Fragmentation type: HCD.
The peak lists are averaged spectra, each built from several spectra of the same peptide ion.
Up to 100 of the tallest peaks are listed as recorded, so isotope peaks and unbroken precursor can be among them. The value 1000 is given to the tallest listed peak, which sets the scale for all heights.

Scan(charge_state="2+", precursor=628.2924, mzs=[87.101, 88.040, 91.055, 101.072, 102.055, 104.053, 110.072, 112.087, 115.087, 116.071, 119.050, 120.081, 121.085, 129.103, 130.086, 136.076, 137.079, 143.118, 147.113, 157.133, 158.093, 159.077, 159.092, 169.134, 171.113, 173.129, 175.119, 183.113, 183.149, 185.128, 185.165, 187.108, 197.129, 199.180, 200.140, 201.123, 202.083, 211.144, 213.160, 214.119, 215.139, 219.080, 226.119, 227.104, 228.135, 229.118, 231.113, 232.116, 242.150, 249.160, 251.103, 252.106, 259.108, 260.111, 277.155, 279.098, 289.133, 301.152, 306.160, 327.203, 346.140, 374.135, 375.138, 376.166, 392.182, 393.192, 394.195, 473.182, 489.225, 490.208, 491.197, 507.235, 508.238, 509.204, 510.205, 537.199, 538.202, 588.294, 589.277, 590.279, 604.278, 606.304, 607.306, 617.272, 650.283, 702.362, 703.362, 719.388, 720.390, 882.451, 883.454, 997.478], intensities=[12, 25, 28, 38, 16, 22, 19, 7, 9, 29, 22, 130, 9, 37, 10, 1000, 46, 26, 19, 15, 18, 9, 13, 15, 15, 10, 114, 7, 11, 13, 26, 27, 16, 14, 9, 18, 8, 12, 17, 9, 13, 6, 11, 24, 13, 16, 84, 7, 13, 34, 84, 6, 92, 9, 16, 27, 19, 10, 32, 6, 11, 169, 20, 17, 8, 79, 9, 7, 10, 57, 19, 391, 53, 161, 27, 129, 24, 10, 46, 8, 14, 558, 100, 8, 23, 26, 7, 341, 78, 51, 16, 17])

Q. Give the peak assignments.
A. 175.119 (y1 +R), 306.160 (y2 +M), 393.192 (y3 +S), 507.235 (y4 +N), 606.304 (y5 +V), 719.388 (y6 +L), 882.451 (y7 +Y), 997.478 (y8 +D), 259.108 (b2 +Q[Gln->pyro-Glu]F), 374.135 (b3 +D), 537.199 (b4 +Y), 650.283 (b5 +L), 158.093 (y1-NH3), 289.133 (y2-NH3), 376.166 (y3-NH3), 489.225 (y4-H2O), 490.208 (y4-NH3), 588.294 (y5-H2O), 589.277 (y5-NH3), 702.362 (y6-NH3), 231.113 (a2), 346.140 (a3), 509.204 (a4), 185.165 (internal LV-CO), 202.083 (internal NS), 213.160 (internal LV), 214.119 (internal VN), 219.080 (internal SM), 249.160 (internal YL-CO), 251.103 (internal DY-CO), 277.155 (internal YL), 279.098 (internal DY), 301.152 (internal VNS), 327.203 (internal LVN), 392.182 (internal DYL), 88.040 (imm. D), 104.053 (imm. M), 112.087 (imm. R-NH3), 120.081 (imm. F), 136.076 (imm. Y), 121.085 (imm. F iso1), 137.079 (imm. Y iso1), 232.116 (a2 iso1), 252.106 (internal DY-CO iso1), 260.111 (b2 iso1), 375.138 (b3 iso1), 394.195 (y3 iso1), 508.238 (y4 iso1), 510.205 (a4 iso1), 538.202 (b4 iso1), 590.279 (y5-NH3 iso1), 607.306 (y5 iso1), 703.362 (y6-NH3 iso1), 720.390 (y6 iso1), 883.454 (y7 iso1)

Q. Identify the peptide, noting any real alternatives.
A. Q[Gln->pyro-Glu]FDYLVNSMR, high, 99%

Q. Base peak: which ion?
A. At m/z 136.076 the ion is imm. Y, which denotes the immonium ion of tyrosine.